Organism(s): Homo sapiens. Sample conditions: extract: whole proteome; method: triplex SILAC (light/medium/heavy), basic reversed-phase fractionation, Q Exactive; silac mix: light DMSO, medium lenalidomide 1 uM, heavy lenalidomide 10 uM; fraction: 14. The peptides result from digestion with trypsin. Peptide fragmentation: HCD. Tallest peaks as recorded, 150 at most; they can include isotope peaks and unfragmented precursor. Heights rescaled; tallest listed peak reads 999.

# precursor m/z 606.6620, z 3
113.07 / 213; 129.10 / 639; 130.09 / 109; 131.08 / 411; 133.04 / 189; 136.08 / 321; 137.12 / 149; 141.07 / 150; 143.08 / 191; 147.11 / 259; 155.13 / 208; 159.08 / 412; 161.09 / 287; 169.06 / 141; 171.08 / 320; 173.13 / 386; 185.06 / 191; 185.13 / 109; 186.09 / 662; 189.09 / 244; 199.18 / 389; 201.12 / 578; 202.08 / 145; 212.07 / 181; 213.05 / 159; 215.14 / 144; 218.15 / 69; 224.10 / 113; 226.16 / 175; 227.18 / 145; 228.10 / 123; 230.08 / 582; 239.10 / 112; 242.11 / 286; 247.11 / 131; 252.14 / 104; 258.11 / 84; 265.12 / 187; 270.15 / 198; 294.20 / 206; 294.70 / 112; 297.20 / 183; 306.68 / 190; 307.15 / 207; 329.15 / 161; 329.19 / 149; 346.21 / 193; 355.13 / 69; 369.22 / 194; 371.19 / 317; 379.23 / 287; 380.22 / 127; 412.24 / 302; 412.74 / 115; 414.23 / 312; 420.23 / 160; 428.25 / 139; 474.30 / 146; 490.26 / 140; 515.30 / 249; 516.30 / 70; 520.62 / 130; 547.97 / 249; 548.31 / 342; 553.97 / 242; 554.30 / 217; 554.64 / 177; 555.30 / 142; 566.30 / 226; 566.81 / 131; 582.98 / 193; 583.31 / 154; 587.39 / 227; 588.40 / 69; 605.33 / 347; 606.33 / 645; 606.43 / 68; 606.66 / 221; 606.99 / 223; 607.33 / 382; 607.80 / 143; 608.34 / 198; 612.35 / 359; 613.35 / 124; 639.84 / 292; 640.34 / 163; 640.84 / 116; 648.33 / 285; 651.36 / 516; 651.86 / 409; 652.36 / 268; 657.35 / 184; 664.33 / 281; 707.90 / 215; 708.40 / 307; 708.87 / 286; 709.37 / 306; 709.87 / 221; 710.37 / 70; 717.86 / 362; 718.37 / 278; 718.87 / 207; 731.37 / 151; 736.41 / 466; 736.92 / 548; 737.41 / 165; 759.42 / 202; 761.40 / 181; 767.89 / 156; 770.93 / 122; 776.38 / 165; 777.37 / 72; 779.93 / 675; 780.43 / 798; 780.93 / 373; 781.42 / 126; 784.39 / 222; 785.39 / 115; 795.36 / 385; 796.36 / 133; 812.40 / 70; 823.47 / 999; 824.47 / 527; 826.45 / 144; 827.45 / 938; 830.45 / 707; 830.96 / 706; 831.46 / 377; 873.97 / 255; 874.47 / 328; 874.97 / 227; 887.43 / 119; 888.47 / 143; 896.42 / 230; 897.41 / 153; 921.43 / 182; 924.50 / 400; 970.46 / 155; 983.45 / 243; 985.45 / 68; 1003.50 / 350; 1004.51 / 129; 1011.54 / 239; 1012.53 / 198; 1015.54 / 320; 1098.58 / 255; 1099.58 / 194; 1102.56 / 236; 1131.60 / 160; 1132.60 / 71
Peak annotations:
ion	m/z
y1 +K	147.11
y2 +A	218.15
y3 +Q	346.21
y4 +K	474.30
y5 +I	587.39
y5(2+)	294.20
y7(2+) +GD	380.22
y8 +E	888.47
y9 +D	1003.50
y10 +K	1131.60
y10(2+)	566.30
y12(2+) +GI	651.36
y13(2+) +L	707.90
y14(2+) +G	736.41
y15(2+) +S	779.93
y16(2+) +T	830.45
y16(3+)	553.97
y17(2+) +S	873.97
y17(3+)	582.98
b2 +AS	159.08
y1-H2O	129.10
y1-NH3	130.09
y2-NH3	201.12
y3-NH3	329.19
y15-H2O(2+)	770.93
b2-H2O	141.07
b3-H2O	242.11
b4-H2O	329.15
b14-NH3(2+)	664.33
a2	131.08
parent(3+)	606.66
y5(2+) 13C	294.70
y16(3+) 13C	554.30
y16(3+) 13C2	554.64
y10(2+) 13C	566.81
y17(3+) 13C	583.31
y5 13C	588.40
parent(3+) 13C	606.99
y12(2+) 13C	651.86
y12(2+) 13C2	652.36
y13(2+) 13C	708.40
y14(2+) 13C	736.92
y15(2+) 13C	780.43
y15(2+) 13C2	780.93
y16(2+) 13C	830.96
y16(2+) 13C2	831.46
y17(2+) 13C	874.47
y17(2+) 13C2	874.97
y9 13C	1004.51
y10 13C	1132.60
Match: ASTSGLGIKDEGDIKQAK
Chance of being right: 99%
Chemical formula: C76H132N22O29
Mass error: +6.1 ppm
Share of listed intensity explained: 39%
Bond coverage: 15 of 17
Organism: Homo sapiens
Residues whose order the peaks leave open: G7-I8, G12-D13